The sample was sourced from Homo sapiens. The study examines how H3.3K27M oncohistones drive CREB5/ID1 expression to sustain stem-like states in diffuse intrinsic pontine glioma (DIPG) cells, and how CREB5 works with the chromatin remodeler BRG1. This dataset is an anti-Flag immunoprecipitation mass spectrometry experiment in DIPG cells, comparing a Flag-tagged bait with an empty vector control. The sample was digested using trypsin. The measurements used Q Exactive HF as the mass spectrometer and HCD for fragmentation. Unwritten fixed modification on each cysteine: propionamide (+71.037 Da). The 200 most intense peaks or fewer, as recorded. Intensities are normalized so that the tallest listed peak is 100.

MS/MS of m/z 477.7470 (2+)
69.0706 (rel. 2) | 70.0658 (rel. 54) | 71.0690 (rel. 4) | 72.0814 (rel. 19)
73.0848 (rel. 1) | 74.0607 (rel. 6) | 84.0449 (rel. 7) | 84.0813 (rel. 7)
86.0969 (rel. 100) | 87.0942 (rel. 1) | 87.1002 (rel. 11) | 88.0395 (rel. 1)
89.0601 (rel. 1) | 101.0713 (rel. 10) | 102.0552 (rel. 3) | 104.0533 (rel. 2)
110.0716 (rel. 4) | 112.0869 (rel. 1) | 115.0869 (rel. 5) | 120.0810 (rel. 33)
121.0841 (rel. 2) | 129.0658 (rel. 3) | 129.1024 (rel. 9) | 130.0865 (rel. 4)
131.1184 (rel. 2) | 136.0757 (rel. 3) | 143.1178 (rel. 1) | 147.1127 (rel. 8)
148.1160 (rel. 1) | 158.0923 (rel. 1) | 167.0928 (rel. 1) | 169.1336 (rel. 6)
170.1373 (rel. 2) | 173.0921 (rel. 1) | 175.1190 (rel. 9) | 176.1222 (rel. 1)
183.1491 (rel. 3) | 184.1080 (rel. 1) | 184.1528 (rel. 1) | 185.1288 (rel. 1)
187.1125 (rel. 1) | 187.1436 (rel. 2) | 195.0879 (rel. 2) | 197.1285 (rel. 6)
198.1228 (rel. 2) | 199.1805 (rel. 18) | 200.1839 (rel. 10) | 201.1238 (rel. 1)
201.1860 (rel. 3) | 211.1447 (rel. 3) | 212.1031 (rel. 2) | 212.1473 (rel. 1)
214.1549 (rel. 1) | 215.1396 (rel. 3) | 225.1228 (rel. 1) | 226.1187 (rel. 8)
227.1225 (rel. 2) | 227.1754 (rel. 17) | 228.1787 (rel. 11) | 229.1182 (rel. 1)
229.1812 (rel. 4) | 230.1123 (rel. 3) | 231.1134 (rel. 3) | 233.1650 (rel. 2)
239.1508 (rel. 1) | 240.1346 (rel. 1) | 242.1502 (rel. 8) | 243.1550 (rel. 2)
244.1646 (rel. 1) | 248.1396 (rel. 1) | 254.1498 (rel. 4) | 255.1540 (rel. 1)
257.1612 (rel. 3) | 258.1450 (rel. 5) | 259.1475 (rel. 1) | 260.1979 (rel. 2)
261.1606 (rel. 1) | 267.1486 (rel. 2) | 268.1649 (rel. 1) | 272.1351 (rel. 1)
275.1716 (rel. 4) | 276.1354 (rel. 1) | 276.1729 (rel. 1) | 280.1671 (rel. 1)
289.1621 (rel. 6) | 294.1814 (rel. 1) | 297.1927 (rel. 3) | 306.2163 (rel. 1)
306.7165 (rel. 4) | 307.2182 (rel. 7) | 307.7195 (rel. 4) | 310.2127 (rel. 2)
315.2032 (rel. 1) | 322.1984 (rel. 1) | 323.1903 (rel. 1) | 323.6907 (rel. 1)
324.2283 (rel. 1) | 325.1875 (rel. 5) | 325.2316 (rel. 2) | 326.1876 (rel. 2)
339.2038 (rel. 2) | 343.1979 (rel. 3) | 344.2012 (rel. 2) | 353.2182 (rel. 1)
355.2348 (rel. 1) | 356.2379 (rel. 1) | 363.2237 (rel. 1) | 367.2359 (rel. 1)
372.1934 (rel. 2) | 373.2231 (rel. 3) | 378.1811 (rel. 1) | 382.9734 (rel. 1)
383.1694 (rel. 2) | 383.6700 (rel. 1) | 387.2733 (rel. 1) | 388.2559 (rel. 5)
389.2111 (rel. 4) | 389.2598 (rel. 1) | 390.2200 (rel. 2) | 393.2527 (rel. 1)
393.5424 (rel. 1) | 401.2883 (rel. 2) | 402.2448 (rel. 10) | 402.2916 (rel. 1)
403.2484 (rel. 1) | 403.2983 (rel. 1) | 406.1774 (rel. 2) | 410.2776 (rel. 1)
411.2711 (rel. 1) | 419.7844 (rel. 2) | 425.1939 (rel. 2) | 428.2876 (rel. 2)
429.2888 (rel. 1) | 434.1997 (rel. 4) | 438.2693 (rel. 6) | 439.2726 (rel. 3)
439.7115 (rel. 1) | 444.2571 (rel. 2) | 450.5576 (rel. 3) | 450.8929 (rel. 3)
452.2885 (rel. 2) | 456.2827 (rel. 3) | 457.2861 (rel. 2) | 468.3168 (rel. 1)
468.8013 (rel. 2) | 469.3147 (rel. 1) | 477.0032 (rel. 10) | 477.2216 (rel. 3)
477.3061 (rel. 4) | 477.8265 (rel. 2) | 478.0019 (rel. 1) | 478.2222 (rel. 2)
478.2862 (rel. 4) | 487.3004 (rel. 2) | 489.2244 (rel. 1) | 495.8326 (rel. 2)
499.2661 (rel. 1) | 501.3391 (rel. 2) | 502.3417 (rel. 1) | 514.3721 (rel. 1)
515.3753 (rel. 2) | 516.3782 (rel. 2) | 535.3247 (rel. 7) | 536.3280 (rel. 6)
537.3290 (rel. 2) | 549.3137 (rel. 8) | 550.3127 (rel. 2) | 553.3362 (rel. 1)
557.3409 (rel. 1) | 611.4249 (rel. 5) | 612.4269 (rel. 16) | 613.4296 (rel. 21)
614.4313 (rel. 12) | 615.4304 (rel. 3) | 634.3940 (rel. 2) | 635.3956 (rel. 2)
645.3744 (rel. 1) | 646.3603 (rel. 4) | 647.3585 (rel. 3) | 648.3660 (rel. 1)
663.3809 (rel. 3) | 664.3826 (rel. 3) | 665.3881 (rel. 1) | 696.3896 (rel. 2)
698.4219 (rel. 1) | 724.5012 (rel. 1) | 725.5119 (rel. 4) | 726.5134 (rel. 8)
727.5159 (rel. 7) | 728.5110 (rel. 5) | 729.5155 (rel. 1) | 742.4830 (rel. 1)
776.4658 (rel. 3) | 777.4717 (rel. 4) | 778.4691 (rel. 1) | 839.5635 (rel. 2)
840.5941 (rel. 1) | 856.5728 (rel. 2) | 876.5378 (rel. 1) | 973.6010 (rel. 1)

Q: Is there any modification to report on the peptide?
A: Yes, it has cyclisation to pyroglutamate on the N-terminus.

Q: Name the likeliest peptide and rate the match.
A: [-17.0265]-QFFFINR
P(correct): 98%

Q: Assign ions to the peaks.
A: 175.1190: y1 +R, 289.1621: y2 +N, 402.2448: y3 +I, 549.3137: y4 +F, 696.3896: y5 +F, 406.1774: b3 +[-17.0265]-QFF, 158.0923: y1-NH3, 272.1351: y2-NH3, 84.0449: a1, 378.1811: a3, 86.0969: Imm-L/I, 101.0713: Imm-Q, 112.0869: Imm-R-NH3, 120.0810: Imm-F, 87.1002: Imm-L/I M+1, 121.0841: Imm-F M+1, 176.1222: y1 M+1, 403.2484: y3 M+1, 550.3127: y4 M+1

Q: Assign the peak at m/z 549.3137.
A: That's y4 at m/z 549.3137, in other words the last 4 residues (FINR), charge 1+.

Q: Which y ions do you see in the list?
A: y1, y2, y3, y4 and y5.